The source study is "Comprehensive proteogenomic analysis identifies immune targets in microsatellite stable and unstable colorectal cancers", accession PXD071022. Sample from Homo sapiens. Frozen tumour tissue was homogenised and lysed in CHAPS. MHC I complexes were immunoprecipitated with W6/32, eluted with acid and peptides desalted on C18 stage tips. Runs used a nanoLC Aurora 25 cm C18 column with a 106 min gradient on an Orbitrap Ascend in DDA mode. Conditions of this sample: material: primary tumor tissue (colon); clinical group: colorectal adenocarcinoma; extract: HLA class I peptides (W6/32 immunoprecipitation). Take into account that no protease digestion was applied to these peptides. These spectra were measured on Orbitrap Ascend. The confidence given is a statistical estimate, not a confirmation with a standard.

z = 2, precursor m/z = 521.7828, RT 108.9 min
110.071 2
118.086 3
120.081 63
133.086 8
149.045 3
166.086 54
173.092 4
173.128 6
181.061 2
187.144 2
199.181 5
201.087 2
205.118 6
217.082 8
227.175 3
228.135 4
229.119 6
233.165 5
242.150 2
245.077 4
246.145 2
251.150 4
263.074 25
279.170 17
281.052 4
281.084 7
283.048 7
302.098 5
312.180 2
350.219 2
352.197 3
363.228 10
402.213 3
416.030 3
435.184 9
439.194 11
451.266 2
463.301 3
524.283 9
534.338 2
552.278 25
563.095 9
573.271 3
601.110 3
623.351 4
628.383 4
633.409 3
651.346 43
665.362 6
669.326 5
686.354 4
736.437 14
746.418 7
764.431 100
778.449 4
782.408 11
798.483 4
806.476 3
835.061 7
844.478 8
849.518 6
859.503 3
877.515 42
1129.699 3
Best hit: DEGLIIHVF
How sure: 95%
Chemical formula: C49H75N11O14; Error: +1.5 ppm; Share of listed intensity explained: 24%; Cleavages seen: 5 of 8; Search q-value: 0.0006; Protein match: Protein kinase C zeta type (PRKCZ, Q05513); Order not fixed by the main ion series: D1-E2, H7-V8
Explained peaks: immonium H (110.07), immonium F (120.08), y1 (166.09), a2 (217.08), b2 (245.08), b3 (302.10), internal IHV (350.22), y3 (402.21), internal IIHV (463.30), y5 (628.38), y7 (798.48)